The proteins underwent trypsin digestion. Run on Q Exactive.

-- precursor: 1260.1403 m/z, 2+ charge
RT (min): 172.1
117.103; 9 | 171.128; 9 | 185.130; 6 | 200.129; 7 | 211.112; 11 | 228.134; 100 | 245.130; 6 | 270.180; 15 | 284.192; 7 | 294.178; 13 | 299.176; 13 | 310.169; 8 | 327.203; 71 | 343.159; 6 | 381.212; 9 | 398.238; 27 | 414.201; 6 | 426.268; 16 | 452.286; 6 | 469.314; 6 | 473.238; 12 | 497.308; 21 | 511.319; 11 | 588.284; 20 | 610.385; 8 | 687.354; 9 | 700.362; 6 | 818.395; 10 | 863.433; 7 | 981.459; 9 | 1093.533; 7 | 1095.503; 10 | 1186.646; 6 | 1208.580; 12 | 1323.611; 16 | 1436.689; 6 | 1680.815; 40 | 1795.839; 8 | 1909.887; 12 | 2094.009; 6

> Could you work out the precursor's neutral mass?
M = (m/z − 1.00728) × 2 = 2518.266 Da.

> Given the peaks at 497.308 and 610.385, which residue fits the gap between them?
The gap equals 113.077 and corresponds to leucine or isoleucine (L/I), which has a residue mass of 113.084.

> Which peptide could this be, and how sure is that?
VQVVAINDPFIDLNYMVYMFK
Confidence in the match: 99%
Runners-up: none in contention

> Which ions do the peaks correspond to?
185.130,int AI
228.134,b2
245.130,int PF
270.180,int VVA
294.178,y2
327.203,b3
343.159,int IND
398.238,int QVVA
414.201,int AIND
426.268,b4
469.314,a5
473.238,int DPFI
497.308,b5
588.284,y4
610.385,b6
687.354,y5
700.362,int PFIDLN
818.395,y6
981.459,y7
1095.503,y8
1208.580,y9
1323.611,y10
1436.689,y11
1680.815,y13
1795.839,y14
1909.887,y15
2094.009,y17

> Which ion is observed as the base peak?
m/z 228.134 is due to b2, that is, the first 2 residues (VQ), charge 1+.

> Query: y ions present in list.
y2, y4, y5, y6, y7, y8, y9, y10, y11, y13, y14, y15 and y17.

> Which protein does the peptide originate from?
Glyceraldehyde-3-phosphate dehydrogenase (GAPDH, P00356), residues 26 to 46.